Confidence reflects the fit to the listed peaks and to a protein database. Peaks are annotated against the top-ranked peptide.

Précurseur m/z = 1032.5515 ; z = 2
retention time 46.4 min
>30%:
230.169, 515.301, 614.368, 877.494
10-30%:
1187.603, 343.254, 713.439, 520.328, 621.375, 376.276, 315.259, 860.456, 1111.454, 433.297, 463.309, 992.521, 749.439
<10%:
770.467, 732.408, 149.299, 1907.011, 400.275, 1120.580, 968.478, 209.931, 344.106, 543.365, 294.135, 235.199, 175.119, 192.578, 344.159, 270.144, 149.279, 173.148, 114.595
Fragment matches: 230.17 -> tag ion, 515.30 -> b3, 614.37 -> b4, 877.49 -> y6, 1187.60 -> b11, 343.25 -> b1, 713.44 -> b5, 520.33 -> y3, 621.38 -> y4, 376.28 -> y1, 315.26 -> a1, 433.30 -> y2, 992.52 -> y7, 749.44 -> y5, 770.47 -> b6, 732.41 -> y5-NH3, 400.28 -> b2, 1120.58 -> y9
Ranked matches:
- (tmt)-IGDVVGSSGAN(deam)QQTSGK(tmt), secure
Mods: a TMT 6/10/11-plex tag on the N-terminus, deamidation on N11 and a TMT 6/10/11-plex tag on K17 | Theoretical neutral mass: 2063.0901 Da | Share of listed intensity explained: 79% | Bond coverage: 14 of 16 | Measured neutral mass: 2063.088 Da | Residues the ladder does not order: G9-A10

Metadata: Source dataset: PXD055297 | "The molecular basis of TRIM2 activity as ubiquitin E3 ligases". The study's record names Homo sapiens and Mus musculus. Recorded for this sample: method: TMT isobaric labelling, high pH reversed-phase fractionation, nanoLC-MS/MS DDA; fraction: fraction 11. Digestion of the proteins employed trypsin. Fragmentation technique: HCD.